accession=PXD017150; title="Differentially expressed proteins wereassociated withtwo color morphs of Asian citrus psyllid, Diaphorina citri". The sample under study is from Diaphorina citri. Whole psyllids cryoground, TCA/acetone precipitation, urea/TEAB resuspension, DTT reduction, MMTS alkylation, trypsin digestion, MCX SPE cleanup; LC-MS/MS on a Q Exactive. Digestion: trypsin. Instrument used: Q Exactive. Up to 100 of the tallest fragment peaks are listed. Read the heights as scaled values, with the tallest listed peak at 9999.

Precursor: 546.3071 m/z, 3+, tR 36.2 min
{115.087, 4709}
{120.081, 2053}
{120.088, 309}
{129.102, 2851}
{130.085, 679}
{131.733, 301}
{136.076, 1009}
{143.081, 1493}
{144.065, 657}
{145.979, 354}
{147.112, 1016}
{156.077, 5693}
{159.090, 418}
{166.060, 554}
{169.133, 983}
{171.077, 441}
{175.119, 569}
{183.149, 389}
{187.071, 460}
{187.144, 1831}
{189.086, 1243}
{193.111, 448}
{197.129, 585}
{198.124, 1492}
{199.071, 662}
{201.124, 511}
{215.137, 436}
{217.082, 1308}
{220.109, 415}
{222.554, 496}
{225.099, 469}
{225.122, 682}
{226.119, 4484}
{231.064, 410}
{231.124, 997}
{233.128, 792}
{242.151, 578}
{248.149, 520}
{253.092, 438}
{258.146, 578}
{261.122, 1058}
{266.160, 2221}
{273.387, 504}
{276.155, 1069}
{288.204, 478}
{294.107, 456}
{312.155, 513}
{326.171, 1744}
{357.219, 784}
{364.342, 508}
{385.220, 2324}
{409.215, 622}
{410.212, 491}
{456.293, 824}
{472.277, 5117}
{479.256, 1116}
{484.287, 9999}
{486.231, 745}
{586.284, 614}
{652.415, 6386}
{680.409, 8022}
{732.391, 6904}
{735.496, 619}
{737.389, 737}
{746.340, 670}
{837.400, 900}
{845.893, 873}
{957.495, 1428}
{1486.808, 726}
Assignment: IVDRPVPQPYPVEK - 90%
PTMs: none
Molecular formula: C76H121N19O21
Calculated monoisotopic mass: 1635.8984 Da
Error: +0.6 ppm
Bonds covered: 6 of 13
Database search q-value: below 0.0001
Protein: Skin secretory protein xP2-like (LOC108252384, A0A1S4EBM6)
Observed mass: 1635.899 Da
Ions assigned: [(147.112, "y1 +K"), (276.155, "y2 +E"), (472.277, "y4 +PV"), (732.391, "y6 +PY"), (957.495, "y8 +PQ"), (479.256, "y8++"), (484.287, "b4"), (680.409, "b6 +PV"), (129.102, "y1-H2O"), (130.085, "y1-NH3"), (258.146, "y2-H2O"), (737.389, "b13-NH3++"), (456.293, "a4"), (652.415, "a6"), (326.171, "internal PVE"), (486.231, "internal PQPY"), (586.284, "internal PYPVE"), (136.076, "imm(Y)")]